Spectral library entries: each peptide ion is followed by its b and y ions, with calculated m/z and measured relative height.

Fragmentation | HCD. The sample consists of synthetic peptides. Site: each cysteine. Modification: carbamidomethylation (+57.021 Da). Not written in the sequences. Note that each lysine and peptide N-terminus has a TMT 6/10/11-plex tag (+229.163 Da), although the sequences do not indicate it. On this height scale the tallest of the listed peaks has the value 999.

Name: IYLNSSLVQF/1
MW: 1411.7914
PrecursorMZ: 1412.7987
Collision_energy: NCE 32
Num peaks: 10
294.145 20 y2
343.254 390 b1
506.318 569 b2
619.402 440 b3
733.445 529 b4
820.477 420 b5
907.509 999 b6
1020.593 949 b7
1119.661 849 b8
1247.720 340 b9

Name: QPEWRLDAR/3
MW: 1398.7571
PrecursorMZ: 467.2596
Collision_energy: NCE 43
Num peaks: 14
175.119 290 y1
246.156 999 y2
315.688 10 y5++
358.229 699 b1
361.183 80 y3
408.727 170 y6++
455.282 30 b2
463.756 50 b5++
474.267 140 y4
521.775 80 y8++
577.811 110 b7++
584.324 220 b3
770.403 20 b4
926.505 10 b5

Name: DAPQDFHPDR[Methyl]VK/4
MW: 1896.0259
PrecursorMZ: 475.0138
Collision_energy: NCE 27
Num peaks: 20
323.234 60 y3++
332.205 130 y6+++
345.197 20 b1
376.276 30 y1
381.228 380 y7+++
416.234 300 b2
419.570 30 y8+++
429.274 999 y5++
494.607 40 y10+++
497.803 320 y6++
513.287 30 b3
518.286 30 y11+++
520.754 110 b7++
571.338 180 y7++
626.793 20 b9++
628.851 290 y8++
641.346 30 b4
692.880 40 y9++
756.373 310 b5
903.441 110 b6